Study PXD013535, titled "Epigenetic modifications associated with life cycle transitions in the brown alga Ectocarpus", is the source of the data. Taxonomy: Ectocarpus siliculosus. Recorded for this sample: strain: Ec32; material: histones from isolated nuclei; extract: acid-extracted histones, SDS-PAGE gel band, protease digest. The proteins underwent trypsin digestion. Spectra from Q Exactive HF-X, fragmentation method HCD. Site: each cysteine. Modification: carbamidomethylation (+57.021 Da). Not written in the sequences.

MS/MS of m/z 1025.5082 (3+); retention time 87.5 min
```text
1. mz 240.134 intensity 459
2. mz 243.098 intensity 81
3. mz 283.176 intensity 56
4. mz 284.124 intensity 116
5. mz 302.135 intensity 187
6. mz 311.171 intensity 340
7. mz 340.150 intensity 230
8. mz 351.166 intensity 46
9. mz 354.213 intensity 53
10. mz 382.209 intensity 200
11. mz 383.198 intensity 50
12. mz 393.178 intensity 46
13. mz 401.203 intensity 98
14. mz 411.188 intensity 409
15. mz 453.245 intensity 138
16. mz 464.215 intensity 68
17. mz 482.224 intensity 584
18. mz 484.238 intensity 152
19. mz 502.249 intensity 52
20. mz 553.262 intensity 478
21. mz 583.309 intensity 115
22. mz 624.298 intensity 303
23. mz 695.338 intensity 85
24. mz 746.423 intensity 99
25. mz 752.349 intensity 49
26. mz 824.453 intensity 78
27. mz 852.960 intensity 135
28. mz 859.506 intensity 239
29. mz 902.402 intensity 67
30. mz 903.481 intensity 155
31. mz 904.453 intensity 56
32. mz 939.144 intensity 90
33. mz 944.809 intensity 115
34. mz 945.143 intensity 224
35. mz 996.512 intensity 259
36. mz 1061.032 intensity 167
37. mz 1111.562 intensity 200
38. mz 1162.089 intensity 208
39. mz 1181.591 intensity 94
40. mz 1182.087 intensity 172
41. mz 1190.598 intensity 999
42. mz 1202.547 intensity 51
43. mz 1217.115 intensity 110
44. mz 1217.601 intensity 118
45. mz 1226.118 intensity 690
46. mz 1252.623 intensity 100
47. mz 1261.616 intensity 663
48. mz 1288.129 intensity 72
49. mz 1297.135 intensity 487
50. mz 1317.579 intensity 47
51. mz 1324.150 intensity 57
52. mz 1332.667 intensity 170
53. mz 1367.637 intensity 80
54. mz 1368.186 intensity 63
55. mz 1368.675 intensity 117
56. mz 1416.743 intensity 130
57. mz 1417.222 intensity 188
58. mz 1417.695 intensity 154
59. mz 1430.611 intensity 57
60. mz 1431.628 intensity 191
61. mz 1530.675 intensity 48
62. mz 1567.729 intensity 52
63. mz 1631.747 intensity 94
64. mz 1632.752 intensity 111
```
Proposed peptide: (+42.01)-AEPAAAAAGTTEGETGPGYTRVDIPFVIDR (confidence 0.99)
Modifications: acetylation on the N-terminus
Formula: C134H208N36O47
Cleavages seen: 16 of 29
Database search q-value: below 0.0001
Organism: Ectocarpus siliculosus
Neutral mass: 3073.503 Da
Order not shown by the fragments: A1-E2, G13-E14, P17-D23, P25-R30
Assignments: 746.423 is y(6), 859.506 is y(7), 824.453 is y(14) 2+, 852.960 is y(15) 2+, 903.481 is y(16) 2+, 996.512 is y(18) 2+, 1061.032 is y(19) 2+, 1111.562 is y(20) 2+, 1162.089 is y(21) 2+, 1190.598 is y(22) 2+, 1226.118 is y(23) 2+, 1261.616 is y(24) 2+, 1297.135 is y(25) 2+, 1332.667 is y(26) 2+, 1368.186 is y(27) 2+, 944.809 is y(28) 3+, 243.098 is b(2), 340.150 is b(3), 411.188 is b(4), 482.224 is b(5), 553.262 is b(6), 624.298 is b(7), 695.338 is b(8), 752.349 is b(9), 1181.591 is y(22)-H2O 2+, 1182.087 is y(22)-NH3 2+, 1217.115 is y(23)-H2O 2+, 1217.601 is y(23)-NH3 2+, 1252.623 is y(24)-H2O 2+, 1288.129 is y(25)-H2O 2+, 1324.150 is y(26)-NH3 2+, 393.178 is b(4)-H2O, 464.215 is b(5)-H2O, 240.134 is internal-PAA, 311.171 is internal-PAAA, 382.209 is internal-PAAAA, 453.245 is internal-PAAAAA, 945.143 is y(28) 3+ isotope